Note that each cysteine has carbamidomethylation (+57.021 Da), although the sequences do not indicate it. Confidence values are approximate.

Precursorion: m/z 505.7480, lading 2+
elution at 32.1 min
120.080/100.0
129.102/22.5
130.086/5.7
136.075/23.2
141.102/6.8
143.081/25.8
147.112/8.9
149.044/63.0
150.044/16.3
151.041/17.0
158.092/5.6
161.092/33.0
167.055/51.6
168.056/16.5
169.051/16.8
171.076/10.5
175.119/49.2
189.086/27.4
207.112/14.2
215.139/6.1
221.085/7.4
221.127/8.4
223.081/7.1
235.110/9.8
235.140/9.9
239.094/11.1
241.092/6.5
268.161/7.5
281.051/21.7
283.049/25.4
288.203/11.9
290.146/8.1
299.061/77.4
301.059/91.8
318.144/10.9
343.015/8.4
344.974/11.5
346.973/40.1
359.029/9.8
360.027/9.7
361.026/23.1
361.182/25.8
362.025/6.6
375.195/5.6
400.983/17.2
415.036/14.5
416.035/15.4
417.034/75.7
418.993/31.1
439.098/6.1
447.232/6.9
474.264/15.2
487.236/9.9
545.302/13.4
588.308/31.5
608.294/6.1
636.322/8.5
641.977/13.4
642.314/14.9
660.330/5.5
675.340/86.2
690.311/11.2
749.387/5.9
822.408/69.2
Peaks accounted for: y(1) +R = 175.119, y(2) +D = 290.146, y(3) +A = 361.182, y(4) +I = 474.264, y(5) +N = 588.308, y(6) +S = 675.340, y(7) +F = 822.408, b(2) +ST = 189.086, y(1)-NH3 = 158.092, b(2)-H2O = 171.076, b(3)-H2O = 318.144, a(2) = 161.092, imm(F) = 120.080
Peptide call: STFSNIADR (confidence 0.99)
Modifications: none | Precursor error: -1.4 ppm | Bonds covered: 7 of 8 | Observed mass: 1009.481 Da

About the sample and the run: This sample is of Dicentrarchus labrax origin. Sample details: material: blood serum. Digested with trypsin. The instrument used was Orbitrap Exploris 480.